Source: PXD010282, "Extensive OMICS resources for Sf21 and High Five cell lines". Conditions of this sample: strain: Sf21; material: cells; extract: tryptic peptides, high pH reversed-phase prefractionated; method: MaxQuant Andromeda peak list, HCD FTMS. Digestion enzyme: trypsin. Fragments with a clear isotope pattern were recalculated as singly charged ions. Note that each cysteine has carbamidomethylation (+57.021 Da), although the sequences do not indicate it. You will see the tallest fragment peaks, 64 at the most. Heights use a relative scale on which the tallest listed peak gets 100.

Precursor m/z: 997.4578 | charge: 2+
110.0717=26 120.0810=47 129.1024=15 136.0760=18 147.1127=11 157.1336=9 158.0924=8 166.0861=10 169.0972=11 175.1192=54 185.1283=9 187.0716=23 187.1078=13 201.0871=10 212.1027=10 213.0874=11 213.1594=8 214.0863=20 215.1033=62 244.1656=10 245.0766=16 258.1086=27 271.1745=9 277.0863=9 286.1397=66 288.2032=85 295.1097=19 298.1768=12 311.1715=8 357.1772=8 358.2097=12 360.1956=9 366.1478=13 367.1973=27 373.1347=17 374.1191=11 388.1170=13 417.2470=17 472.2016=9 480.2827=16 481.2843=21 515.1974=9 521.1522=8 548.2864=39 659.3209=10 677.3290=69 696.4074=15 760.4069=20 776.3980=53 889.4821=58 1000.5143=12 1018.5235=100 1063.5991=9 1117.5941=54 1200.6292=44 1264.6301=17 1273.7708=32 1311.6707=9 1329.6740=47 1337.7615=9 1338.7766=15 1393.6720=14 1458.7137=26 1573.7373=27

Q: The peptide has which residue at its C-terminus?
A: Arginine, symbol R.

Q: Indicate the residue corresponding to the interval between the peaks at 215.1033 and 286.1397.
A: The spacing comes out at 71.0364. That corresponds to alanine (A), residue mass 71.0371.

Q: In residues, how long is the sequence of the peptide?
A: 17 amino acid residues.

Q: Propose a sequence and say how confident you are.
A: VDAADEEM[+15.9949]VELVEMEIR (confident)

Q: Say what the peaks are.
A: 158.0924 is y1-NH3, 175.1192 is y1, 187.0716 is DA internal, 187.1078 is a2, 213.1594 is LV internal, 215.1033 is b2, 245.0766 is DE internal, 258.1086 is DAA internal, 271.1745 is y2-NH3, 277.0863 is EM[+15.9949] internal, 286.1397 is b3, 288.2032 is y2, 357.1772 is b4, 373.1347 is DAAD internal, 374.1191 is DEE internal, 417.2470 is y3, 472.2016 is b5, 521.1522 is DEEM[+15.9949] internal, 548.2864 is y4, 659.3209 is y5-H2O, 677.3290 is y5, 776.3980 is y6, 889.4821 is y7, 1000.5143 is y8-H2O, 1018.5235 is y8, 1117.5941 is y9, 1200.6292 is y10-CH4SO, 1264.6301 is y10, 1329.6740 is y11-CH4SO, 1393.6720 is y11, 1458.7137 is y12-CH4SO, 1573.7373 is y13-CH4SO

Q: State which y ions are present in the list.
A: y1, y2, y3, y4, y5, y6, y7, y8, y9, y10 and y11.